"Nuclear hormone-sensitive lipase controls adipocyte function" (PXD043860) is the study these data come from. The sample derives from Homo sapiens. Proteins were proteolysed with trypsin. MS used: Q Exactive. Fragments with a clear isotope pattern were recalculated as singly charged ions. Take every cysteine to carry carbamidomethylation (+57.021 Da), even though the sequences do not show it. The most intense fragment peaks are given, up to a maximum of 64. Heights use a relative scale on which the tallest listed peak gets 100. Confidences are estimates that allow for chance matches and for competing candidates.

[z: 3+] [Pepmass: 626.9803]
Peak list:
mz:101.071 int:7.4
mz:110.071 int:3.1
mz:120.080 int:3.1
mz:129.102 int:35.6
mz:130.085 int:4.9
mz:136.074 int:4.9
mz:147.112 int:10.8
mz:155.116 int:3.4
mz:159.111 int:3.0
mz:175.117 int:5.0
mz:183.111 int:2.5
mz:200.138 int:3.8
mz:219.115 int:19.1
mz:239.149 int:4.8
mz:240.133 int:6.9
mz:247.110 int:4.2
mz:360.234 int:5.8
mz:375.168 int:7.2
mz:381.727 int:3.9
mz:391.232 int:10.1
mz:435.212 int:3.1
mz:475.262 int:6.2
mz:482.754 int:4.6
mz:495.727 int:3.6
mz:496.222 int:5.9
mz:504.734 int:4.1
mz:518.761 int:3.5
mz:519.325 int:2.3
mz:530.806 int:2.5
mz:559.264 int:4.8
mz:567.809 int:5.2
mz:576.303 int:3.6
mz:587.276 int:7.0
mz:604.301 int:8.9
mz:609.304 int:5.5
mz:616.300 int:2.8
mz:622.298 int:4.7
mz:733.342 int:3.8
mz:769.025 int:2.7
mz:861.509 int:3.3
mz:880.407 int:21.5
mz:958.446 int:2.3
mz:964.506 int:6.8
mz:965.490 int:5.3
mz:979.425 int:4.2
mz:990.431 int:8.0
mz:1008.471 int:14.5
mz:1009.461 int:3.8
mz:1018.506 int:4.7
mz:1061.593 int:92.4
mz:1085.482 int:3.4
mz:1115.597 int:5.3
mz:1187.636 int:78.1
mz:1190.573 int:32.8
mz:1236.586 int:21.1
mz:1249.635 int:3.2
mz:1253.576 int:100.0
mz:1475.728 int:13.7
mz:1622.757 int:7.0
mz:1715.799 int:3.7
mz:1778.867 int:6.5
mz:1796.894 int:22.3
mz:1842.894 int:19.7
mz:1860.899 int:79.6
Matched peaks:
ion	m/z
y1	147.11
y3	391.23
y4	519.33
y6^2+	381.73
y8	964.51
y8^2+	482.75
y10^2+	567.81
y11	1249.64
y13	1475.73
y14	1622.76
y1-18	129.10
y1-17	130.09
b2-18	239.15
b2-17	240.13
b2-18^2+	120.08
b15-17	1715.80
a1	101.07
Assignment: QKM[Oxidation]PEDGLSDDKKPFK [fairly confident, 90%]
PTMs: oxidation on M3
Intensity explained: 17%
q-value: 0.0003
Species: Homo sapiens
Observed mass: 1877.919 Da
Residues whose order the peaks leave open: Q1-K2, P4-E5, G7-L8, S9-D10, D11-K12, P14-F15